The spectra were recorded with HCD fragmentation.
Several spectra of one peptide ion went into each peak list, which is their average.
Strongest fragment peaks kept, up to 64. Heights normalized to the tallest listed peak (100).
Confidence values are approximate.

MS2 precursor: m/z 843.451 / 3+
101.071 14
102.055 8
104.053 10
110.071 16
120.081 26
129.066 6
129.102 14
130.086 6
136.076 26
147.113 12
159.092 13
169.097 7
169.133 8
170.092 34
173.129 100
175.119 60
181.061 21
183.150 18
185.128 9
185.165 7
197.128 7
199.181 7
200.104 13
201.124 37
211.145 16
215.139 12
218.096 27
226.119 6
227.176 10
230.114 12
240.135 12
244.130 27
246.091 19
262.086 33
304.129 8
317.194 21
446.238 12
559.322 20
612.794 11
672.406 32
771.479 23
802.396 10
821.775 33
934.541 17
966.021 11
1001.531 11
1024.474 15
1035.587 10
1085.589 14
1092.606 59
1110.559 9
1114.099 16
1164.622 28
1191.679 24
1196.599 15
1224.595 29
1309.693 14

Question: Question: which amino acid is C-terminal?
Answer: R (arginine).

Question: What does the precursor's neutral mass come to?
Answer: 2527.331 Da [(m/z − 1.00728) × 3].

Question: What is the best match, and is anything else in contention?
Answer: SITGPAAFIETNIVGTYVLLEAAR with a sodium ion in place of a proton (+21.982 Da); the site is not settled
Confidence: almost certain, 99%
Lower-ranked matches: none close

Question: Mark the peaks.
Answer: 102.06 Imm-E; 120.08 Imm-F; 136.08 Imm-Y; 169.10 internal-PA; 173.13 a2; 175.12 y1; 197.13 internal-IT-H2O; 199.18 internal-LL-CO; 201.12 b2; 215.14 internal-IT; 226.12 internal-GPA; 227.18 internal-LL; 240.14 internal-PAA; 317.19 y3; 446.24 y4; 559.32 y5; 672.41 y6; 771.48 y7; 934.54 y8; 966.02 y17++; 1001.53 y18++; 1035.59 y9; 1085.59 y20++; 1092.61 y10; 1110.56 b11; 1114.10 y21++; 1164.62 y22++; 1191.68 y11; 1196.60 a12; 1224.60 b12

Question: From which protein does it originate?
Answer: dTDP-glucose 4,6-dehydratase 1 (rfbB, P37759), residues 89 to 112.